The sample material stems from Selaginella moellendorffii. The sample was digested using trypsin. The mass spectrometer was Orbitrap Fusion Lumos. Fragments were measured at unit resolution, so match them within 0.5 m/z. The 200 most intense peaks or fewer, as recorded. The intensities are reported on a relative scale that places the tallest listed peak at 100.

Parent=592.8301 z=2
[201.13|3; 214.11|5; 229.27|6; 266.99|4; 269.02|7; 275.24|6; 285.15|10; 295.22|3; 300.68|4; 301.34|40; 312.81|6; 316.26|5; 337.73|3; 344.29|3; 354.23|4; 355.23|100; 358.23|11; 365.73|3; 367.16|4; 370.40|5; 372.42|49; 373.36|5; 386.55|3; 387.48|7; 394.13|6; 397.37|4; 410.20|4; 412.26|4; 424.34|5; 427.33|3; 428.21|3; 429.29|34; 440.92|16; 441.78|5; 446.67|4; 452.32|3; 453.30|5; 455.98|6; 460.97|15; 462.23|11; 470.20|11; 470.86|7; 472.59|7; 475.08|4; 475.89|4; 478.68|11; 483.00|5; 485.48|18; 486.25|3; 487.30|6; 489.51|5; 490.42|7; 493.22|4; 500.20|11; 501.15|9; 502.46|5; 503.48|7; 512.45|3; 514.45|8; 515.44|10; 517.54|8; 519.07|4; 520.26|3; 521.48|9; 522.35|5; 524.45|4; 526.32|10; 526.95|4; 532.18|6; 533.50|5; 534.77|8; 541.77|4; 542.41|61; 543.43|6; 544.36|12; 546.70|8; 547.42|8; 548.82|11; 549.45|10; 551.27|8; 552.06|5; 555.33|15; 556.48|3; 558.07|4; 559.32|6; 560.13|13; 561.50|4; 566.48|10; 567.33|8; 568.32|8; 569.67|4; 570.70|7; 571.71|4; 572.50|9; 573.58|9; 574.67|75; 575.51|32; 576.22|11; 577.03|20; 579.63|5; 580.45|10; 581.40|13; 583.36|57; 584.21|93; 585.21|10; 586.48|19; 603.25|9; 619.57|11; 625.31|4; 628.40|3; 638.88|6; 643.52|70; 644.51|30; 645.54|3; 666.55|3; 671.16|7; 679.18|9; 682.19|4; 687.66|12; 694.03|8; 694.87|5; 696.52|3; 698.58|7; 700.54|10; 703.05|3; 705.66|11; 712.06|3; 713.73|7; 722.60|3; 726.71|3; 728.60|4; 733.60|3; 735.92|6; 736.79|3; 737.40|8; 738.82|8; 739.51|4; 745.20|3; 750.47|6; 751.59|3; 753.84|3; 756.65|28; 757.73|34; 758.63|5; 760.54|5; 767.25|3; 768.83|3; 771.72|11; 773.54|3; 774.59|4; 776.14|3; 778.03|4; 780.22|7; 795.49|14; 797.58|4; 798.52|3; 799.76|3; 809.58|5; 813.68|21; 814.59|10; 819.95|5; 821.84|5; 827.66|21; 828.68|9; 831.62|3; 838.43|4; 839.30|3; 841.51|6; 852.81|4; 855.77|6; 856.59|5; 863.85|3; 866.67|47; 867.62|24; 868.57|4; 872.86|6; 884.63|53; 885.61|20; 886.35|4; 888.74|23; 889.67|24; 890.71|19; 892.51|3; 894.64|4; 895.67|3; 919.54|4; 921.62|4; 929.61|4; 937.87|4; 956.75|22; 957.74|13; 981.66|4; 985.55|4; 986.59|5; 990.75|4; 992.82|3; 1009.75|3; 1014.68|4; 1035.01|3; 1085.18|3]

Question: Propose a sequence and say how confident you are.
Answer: IDEALGTIAPGK - 0.99

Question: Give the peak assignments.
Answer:
229.27	b2
301.34	y3
358.23	b3
372.42	y4
373.36	y4 M+1
429.29	b4
485.48	y5
514.45	a5
524.45	b5-H2O
542.41	b5
543.43	b5 M+1
581.40	b6-H2O
584.21	precursor-H2O++
586.48	y6
643.52	y7
644.51	y7 M+1
700.54	b7
756.65	y8
795.49	b8-H2O
813.68	b8
814.59	b8 M+1
827.66	y9
828.68	y9 M+1
866.67	b9-H2O
867.62	b9-H2O M+1
884.63	b9
885.61	b9 M+1
956.75	y10
957.74	y10 M+1
981.66	b10

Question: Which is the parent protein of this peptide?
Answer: glutathione transferase (SELMODRAFT_407378, D8R5E7), residues 186 to 197 (shared; other genes: 10).